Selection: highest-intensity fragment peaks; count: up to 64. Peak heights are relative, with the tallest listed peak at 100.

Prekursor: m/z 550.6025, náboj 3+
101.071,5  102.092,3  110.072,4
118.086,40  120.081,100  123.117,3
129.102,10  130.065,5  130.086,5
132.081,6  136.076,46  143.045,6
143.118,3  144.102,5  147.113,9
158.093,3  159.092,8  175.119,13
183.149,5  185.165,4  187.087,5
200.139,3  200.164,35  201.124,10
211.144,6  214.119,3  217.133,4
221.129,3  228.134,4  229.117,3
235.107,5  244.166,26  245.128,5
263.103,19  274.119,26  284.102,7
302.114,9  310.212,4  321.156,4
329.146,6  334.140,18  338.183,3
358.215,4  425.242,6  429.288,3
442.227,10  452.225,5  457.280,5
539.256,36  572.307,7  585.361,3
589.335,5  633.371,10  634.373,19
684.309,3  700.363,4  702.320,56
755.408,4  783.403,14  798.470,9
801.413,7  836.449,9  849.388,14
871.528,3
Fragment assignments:
m/z 175.119: y1 +R
m/z 338.183: y2 +Y
m/z 452.225: y3 +N
m/z 539.256: y4 +S
m/z 702.320: y5 +Y
m/z 849.388: y6 +F
m/z 245.128: b2 +FP
m/z 358.215: b3 +L
m/z 457.280: b4 +V
m/z 572.307: b5 +D
m/z 700.363: b6 +Q
m/z 801.413: b7 +T
m/z 158.093: y1-NH3
m/z 321.156: y2-NH3
m/z 684.309: y5-H2O
m/z 783.403: b7-H2O
m/z 217.133: a2
m/z 429.288: a4
m/z 183.149: internal-PL-CO
m/z 211.144: internal-PL
m/z 310.212: internal-PLV
m/z 425.242: internal-PLVD
m/z 101.071: imm Q
m/z 120.081: imm F
m/z 136.076: imm Y
Top candidate: FPLVDQTFYSNYR
ID confidence: 0.99
Competing matches: none in contention
Theoretical neutral mass: 1648.7886 Da | Precursor mass error: -1.7 ppm | Share of listed intensity explained: 50% | Bonds covered: 11 of 12 | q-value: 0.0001 | Organism: Danio rerio | Precursor neutral mass: 1648.786 Da | Order taken from the database: F1-P2

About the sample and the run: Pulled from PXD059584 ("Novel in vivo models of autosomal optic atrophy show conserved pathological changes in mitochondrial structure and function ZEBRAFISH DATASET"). organism=Danio rerio. Conditions of this sample: material: larval heads. Peptides were produced with trypsin as the protease. The instrument used was Q Exactive. These are deconvoluted peaks, so an ion of higher charge, the precursor included, can appear at its 1+ m/z.